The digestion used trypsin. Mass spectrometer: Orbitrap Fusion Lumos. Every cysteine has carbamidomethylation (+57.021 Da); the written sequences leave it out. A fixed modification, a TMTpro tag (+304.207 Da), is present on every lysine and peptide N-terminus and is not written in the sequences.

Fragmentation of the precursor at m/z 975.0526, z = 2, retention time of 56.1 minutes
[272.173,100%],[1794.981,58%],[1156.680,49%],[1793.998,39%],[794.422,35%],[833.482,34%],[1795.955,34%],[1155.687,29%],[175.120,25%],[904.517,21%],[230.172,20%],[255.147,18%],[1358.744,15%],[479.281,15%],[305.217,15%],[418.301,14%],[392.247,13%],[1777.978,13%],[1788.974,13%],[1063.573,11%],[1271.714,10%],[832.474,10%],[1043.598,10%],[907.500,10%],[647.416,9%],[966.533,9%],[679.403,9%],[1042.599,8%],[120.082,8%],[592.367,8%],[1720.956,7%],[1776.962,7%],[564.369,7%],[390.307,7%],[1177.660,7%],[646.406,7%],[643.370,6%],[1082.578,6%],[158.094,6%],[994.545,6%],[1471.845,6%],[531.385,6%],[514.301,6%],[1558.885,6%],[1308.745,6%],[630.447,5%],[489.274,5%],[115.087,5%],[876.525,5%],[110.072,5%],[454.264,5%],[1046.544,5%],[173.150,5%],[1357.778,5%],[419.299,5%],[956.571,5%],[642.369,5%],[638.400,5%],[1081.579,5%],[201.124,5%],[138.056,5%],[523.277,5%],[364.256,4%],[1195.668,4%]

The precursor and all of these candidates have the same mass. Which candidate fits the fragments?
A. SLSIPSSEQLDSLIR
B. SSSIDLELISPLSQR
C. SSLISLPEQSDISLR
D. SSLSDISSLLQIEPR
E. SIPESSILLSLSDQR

D; SSLSDISSLLQIEPR.

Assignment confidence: very strong
Annotation: 272.173 [y_2], 794.422 [b_5], 1155.687 [y_10], 175.120 [y_1], 255.147 [y_2-NH3], 479.281 [b_2], 305.217 [whole tag], 392.247 [b_1], 1063.573 [b_8-H2O], 1043.598 [y_9 isotope], 907.500 [b_6], 966.533 [parent-NH3++], 679.403 [b_4], 1042.599 [y_9], 592.367 [b_3], 564.369 [a_3], 1082.578 [b_8 isotope], 158.094 [y_1-NH3], 994.545 [b_7], 514.301 [y_4], 642.369 [y_5], 1081.579 [b_8], 364.256 [a_1]